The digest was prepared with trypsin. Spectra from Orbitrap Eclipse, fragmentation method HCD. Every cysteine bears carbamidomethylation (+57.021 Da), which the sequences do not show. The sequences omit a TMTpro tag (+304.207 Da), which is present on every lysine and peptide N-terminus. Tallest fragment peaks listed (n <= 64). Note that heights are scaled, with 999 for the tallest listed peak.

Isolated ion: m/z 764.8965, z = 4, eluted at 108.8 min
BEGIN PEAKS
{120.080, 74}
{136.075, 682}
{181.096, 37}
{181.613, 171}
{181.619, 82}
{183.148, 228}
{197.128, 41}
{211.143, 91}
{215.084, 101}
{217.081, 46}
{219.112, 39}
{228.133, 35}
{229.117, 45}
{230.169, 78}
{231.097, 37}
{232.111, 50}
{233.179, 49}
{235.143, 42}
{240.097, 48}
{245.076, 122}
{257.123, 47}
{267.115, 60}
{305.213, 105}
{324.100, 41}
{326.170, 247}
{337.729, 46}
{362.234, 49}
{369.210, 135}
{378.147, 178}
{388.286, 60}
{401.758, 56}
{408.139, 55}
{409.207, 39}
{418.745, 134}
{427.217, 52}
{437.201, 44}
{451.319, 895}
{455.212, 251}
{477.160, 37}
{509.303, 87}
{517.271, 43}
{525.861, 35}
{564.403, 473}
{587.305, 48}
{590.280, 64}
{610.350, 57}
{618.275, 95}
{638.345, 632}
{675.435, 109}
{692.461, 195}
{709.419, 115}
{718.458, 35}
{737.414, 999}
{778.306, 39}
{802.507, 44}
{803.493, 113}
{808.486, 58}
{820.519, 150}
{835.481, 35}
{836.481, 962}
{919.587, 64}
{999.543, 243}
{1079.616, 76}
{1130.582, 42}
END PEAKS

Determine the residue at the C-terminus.
Lysine (K)

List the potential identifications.
GFEVVYMTEPIDEYCVQQLK
Conf.: 99%

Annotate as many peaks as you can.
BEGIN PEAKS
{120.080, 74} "Imm-F"
{136.075, 682} "Imm-Y"
{181.096, 37} "?"
{181.613, 171} "?"
{181.619, 82} "?"
{183.148, 228} "int(PI-CO)"
{197.128, 41} "?"
{211.143, 91} "int(PI)"
{215.084, 101} "?"
{217.081, 46} "int(DE-CO)"
{219.112, 39} "?"
{228.133, 35} "int(VQ)"
{229.117, 45} "int(EV)"
{230.169, 78} "?"
{231.097, 37} "int(TE)"
{232.111, 50} "?"
{233.179, 49} "?"
{235.143, 42} "?"
{240.097, 48} "?"
{245.076, 122} "int(DE)"
{257.123, 47} "int(QQ)"
{267.115, 60} "?"
{305.213, 105} "intact tag"
{324.100, 41} "int(YC)"
{326.170, 247} "int(PID)"
{337.729, 46} "?"
{362.234, 49} "b1"
{369.210, 135} "?"
{378.147, 178} "?"
{388.286, 60} "?"
{401.758, 56} "?"
{408.139, 55} "int(DEY)"
{409.207, 39} "?"
{418.745, 134} "?"
{427.217, 52} "?"
{437.201, 44} "?"
{451.319, 895} "y1"
{455.212, 251} "int(EPID)"
{477.160, 37} "?"
{509.303, 87} "b2"
{517.271, 43} "?"
{525.861, 35} "?"
{564.403, 473} "y2"
{587.305, 48} "?"
{590.280, 64} "?"
{610.350, 57} "a3"
{618.275, 95} "int(PIDEY)"
{638.345, 632} "b3"
{675.435, 109} "y3-NH3"
{692.461, 195} "y3"
{709.419, 115} "a4"
{718.458, 35} "?"
{737.414, 999} "b4"
{778.306, 39} "int(PIDEYC)"
{802.507, 44} "y4-H2O"
{803.493, 113} "y4-NH3"
{808.486, 58} "a5"
{820.519, 150} "y4"
{835.481, 35} "?"
{836.481, 962} "b5"
{919.587, 64} "y5"
{999.543, 243} "b6"
{1079.616, 76} "y6"
{1130.582, 42} "b7"
END PEAKS

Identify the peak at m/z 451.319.
Peak at m/z 451.319, assigned y1: the last residue (K), charge 1+.

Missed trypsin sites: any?
Zero missed sites.